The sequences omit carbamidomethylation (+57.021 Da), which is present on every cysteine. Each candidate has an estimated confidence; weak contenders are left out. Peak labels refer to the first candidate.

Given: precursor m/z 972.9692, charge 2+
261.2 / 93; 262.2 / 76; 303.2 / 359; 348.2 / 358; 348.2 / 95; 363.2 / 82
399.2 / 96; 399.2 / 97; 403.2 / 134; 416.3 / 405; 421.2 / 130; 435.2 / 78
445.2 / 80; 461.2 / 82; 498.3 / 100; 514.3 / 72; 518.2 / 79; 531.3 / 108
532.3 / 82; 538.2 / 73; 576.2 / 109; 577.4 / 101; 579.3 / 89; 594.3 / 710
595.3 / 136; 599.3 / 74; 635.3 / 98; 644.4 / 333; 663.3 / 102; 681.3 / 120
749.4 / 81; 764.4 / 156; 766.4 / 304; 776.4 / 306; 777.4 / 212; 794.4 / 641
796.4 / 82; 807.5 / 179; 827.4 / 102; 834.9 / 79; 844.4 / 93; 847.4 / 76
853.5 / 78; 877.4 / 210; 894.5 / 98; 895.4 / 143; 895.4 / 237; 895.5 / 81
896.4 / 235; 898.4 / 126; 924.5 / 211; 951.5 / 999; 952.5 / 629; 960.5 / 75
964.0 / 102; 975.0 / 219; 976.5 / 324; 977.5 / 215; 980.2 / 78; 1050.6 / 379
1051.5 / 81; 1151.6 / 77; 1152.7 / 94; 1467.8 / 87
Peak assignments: b2+ at 261.2; y3+ at 303.2; b3+ at 348.2; y4-NH3+ at 399.2; y4+ at 416.3; b4-H2O+ at 461.2; y5-NH3+ at 514.3; y5+ at 531.3; b5-H2O+ at 576.2; b5+ at 594.3; b5+ M+1 at 595.3; y6+ at 644.4; b6-H2O+ at 663.3; b6+ at 681.3; a7+ at 766.4; b7-H2O+ at 776.4; b7+ at 794.4; y7+ at 807.5; b8-H2O+ at 877.4; y8+ at 894.5; b8+ at 895.4; y17++ at 924.5; y9+ at 951.5; y9+ M+1 at 952.5; prec-H2O++ at 964.0; b9-H2O+ at 976.5; b9-H2O+ M+1 at 977.5; y10+ at 1050.6; y11+ at 1151.6
Shortlist: {"PYSMDSLTVGSYLDLAGR": "almost certain"}
PTMs: none
Precursor error: -3.1 ppm
Matched intensity: 69%
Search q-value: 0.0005
Stretches of unproven order: M4-D5, A16-R18

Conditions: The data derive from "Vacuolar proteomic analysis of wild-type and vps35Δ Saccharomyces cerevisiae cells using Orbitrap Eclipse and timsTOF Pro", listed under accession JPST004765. Origin (species): Saccharomyces cerevisiae. Experimental condition: strain: BY4741; material: isolated vacuoles; genotype: vps35 deletion; time: stationary phase. Digestion protease: trypsin. Fragment tolerance: 0.5 m/z.